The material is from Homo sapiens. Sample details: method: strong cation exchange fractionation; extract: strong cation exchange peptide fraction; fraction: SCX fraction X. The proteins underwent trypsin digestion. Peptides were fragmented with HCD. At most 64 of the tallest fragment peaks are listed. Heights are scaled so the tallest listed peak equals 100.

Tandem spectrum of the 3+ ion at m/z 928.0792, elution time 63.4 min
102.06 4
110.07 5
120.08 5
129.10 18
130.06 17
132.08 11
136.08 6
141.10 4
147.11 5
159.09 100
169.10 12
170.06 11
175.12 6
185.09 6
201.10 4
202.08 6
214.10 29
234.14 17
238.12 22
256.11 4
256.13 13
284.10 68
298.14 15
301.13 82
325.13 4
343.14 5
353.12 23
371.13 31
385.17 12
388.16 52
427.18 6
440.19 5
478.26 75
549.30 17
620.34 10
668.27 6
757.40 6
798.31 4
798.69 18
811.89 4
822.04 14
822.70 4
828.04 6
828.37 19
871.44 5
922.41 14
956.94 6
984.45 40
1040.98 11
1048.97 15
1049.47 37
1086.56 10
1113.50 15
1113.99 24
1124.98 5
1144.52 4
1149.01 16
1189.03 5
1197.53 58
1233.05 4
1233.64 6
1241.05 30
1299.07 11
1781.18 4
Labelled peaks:
ion	m/z
Imm-E	102.06
Imm-H	110.07
Imm-F	120.08
y1-H2O	129.10
int PA-CO	141.10
y1	147.11
Imm-W	159.09
int PA	169.10
int SP	185.09
int NS	202.08
y2	234.14
int SPA-H2O	238.12
int SPA	256.13
b2-NH3	284.10
int PAE	298.14
b2	301.13
b3-NH3	371.13
int SPAE	385.17
b3	388.16
int PAEE	427.18
y4	478.26
y5	549.30
y6	620.34
b6-NH3	668.27
y7	757.40
y22^3+	798.69
y8	871.44
y18^2+	984.45
y19^2+	1048.97
y19^2+ M+1	1049.47
y10	1086.56
y20^2+	1113.50
y20^2+ M+1	1113.99
y21^2+	1149.01
y22-NH3^2+	1189.03
y22^2+	1197.53
y11	1233.64
y23^2+	1241.05
Assignment: WNSPAEEGSSDC(cam)EVFSKNHAAPFSK picked at isotope +1
Reliability: 90%
Modifications: carbamidomethylation on C12 | Formula: C120H173N33O42S | Bond coverage: 15 of 24 | From protein: Heat shock 70 kDa protein 4 (HSPA4, P34932) | Observed mass: 2781.216 Da (M+1 peak) | Order not shown by the fragments: W1-N2, G8-V14, S16-K17, P22-F23